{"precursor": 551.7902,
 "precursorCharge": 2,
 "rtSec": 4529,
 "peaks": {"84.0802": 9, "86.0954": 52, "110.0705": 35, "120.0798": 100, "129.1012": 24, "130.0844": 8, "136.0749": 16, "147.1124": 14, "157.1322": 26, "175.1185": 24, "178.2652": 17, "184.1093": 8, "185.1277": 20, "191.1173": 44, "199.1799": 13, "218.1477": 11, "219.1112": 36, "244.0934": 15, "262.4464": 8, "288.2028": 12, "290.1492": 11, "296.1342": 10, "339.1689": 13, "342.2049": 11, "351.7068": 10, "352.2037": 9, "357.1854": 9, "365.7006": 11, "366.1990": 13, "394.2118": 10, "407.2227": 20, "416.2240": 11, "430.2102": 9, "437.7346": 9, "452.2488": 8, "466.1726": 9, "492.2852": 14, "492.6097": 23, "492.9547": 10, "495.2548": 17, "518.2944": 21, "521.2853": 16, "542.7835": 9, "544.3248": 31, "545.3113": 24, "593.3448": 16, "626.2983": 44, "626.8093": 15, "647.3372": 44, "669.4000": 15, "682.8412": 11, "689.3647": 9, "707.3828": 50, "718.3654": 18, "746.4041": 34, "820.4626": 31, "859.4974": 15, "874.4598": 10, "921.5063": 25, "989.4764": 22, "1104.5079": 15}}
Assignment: ENLVETELR (0.99)
Mods: none
Precursor error: -0.7 ppm
Backbone bonds with an ion: 6 of 8
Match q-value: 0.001
Observed mass: 1101.566 Da
Ion assignments: 175.1185 (y1), 288.2028 (y2), 518.2944 (y4), 647.3372 (y5), 746.4041 (y6), 859.4974 (y7), 244.0934 (b2), 339.1689 (b3-H2O), 542.7835 (prec-H2O++), 86.0954 (immonium L/I)
Further peaks fit a co-eluting peptide: TGHALLHTLYGQALR [z=3] - 296.1342 (b3), 544.3248 (y5), 593.3448 (b6), 707.3828 (y6)

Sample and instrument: Sample conditions: organism: Saccharomyces cerevisiae. The sample was digested using trypsin. Fragmentation technique: HCD.